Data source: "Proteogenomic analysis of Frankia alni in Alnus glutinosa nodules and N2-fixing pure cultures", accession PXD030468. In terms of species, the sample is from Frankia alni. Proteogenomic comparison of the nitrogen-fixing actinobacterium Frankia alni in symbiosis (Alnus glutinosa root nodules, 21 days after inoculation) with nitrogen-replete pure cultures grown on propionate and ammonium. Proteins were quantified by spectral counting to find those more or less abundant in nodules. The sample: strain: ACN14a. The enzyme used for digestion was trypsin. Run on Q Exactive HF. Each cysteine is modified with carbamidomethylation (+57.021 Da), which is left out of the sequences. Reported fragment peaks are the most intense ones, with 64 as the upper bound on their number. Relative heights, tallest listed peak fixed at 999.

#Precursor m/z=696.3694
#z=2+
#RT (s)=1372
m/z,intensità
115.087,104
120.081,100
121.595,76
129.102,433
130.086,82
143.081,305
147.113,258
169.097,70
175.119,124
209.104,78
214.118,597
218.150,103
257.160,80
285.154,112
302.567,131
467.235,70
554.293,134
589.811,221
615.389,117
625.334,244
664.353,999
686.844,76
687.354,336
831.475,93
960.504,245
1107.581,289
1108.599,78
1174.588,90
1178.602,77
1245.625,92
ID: AAAAFETDRQLAK [99%]
Modified residues: none
Calculated mass: 1390.7205 Da
Mass error: +2.7 ppm
Share of listed intensity explained: 71%
Bonds covered: 8 of 12
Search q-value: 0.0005
Source protein: Zinc metalloendopeptidase (FRAAL4107, Q0RIC1)
Protein positions: 444-456
Precursor neutral mass: 1390.724 Da
What each peak is: 147.113 is y1; 218.150 is y2; 615.389 is y5; 831.475 is y7; 960.504 is y8; 1107.581 is y9; 554.293 is y9++; 1178.602 is y10; 589.811 is y10++; 625.334 is y11++; 143.081 is b2; 214.118 is b3; 285.154 is b4; 1174.588 is b11; 1245.625 is b12; 129.102 is y1-H2O; 130.086 is y1-NH3; 115.087 is a2; 257.160 is a4; 687.354 is precursor-H2O++; 120.081 is immonium F